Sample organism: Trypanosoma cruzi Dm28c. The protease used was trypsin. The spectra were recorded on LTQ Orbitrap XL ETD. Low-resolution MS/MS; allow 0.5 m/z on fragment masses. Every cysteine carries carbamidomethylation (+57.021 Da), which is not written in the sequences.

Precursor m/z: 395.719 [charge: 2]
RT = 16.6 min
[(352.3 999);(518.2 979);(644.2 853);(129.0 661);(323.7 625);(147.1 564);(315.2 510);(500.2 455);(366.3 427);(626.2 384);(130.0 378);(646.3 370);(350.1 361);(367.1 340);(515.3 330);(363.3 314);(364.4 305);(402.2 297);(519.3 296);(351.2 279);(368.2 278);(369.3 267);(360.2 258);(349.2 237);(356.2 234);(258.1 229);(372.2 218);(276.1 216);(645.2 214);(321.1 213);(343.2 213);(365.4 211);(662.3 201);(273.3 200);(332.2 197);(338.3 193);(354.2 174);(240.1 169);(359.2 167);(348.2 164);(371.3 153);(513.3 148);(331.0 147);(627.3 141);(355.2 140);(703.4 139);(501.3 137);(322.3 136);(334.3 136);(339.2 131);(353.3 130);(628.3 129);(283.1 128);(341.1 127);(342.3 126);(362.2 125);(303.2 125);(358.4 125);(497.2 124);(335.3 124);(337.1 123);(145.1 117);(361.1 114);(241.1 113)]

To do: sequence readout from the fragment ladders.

Precursor neutral mass is 789.423 Da (m/z 395.719, charge state 2+).

y series, C-terminal end first, starting from the mass of water plus a proton (19.018):
y1 147.1: +128.1 = K/Q
y2 276.1: +129.0 = E
y4 518.2: +242.1 = a gap consistent with E + L/I, or K/Q + N
y5 646.3: +128.1 = K/Q
y6 703.4: +57.1 = G
What is left from the last y ion to MH+: 87.0 = S

b ladder, starting at 1.007 for a proton, read from the N-terminus:
b2 145.1: +144.1 = a gap consistent with G + S
b4 402.2: +257.1 = a gap consistent with A + W, or C(+57.02) + P, or E + K/Q, or R + T
b5 515.3: +113.1 = L/I
b6 644.2: +128.9 = E
End of the b ladder to MH+ - H2O: 128.2 = K/Q

b 402.2 plus y 518.2 differs from the neutral mass plus two protons by 129.0 = E

SGKELEK is the matched peptide, and its calculated mass is 789.423 Da. Telling L from I or K from Q takes more than these masses.

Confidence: almost certain, 99%
Ions assigned: y1-H2O at 129.0 | b2 at 145.1 | y1 at 147.1 | y2-H2O or b5²⁺ at 258.1 | y2 at 276.1 | y5²⁺ at 323.7 | y6²⁺ at 352.3 | y3-NH3 at 372.2 | b4 at 402.2 | b5-H2O at 497.2 | b5 at 515.3 | y4 at 518.2 | y4 iso1 at 519.3 | b6-H2O at 626.2 | b6 at 644.2 | b6 iso1 at 645.2 | y5 at 646.3 | y6 at 703.4